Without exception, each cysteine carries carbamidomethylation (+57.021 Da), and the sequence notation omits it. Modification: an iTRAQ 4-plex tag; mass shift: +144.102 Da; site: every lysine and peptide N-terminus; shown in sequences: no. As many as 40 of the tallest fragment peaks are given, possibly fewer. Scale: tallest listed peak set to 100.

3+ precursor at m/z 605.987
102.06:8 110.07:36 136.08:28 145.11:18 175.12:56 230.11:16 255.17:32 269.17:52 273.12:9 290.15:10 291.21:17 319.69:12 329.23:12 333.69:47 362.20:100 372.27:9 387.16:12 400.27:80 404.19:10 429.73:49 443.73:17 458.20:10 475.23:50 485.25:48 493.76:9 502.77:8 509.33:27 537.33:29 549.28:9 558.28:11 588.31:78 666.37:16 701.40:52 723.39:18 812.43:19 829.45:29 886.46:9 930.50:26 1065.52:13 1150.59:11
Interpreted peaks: 175.12 (y1), 290.15 (y2), 404.19 (y3), 475.23 (y4), 588.31 (y5), 701.40 (y6), 829.45 (y7), 930.50 (y8), 1150.59 (y10), 329.23 (b2), 400.27 (b3), 537.33 (b4), 269.17 (b4++), 666.37 (b5), 333.69 (b5++), 723.39 (b6), 362.20 (b6++), 886.46 (b7), 443.73 (b7++), 558.28 (b9++), 273.12 (y2-NH3), 387.16 (y3-NH3), 458.20 (y4-NH3), 812.43 (y7-NH3), 485.25 (b8-H2O++), 549.28 (b9-H2O++), 372.27 (a3), 509.33 (a4), 230.11 (int. TQ), 102.06 (E immonium), 110.07 (H immonium), 136.08 (Y immonium), 145.11 (tag ion)
Sequence: IAAHEGYTQIIANDR [0.99]
Modifications: only the fixed ones; Matched intensity: 87%; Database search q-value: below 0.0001; Protein match: Protein Flattop (Cfap126, Q6P8X9); Order taken from the database: I1-A2

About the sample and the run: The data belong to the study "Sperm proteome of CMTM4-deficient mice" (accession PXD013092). Source species: Mus musculus. Recorded for this sample: material: sperm; itraq mix: Cmtm4 knockout and wild type. The protein sample was treated with trypsin for digestion. The instrument used was Q Exactive.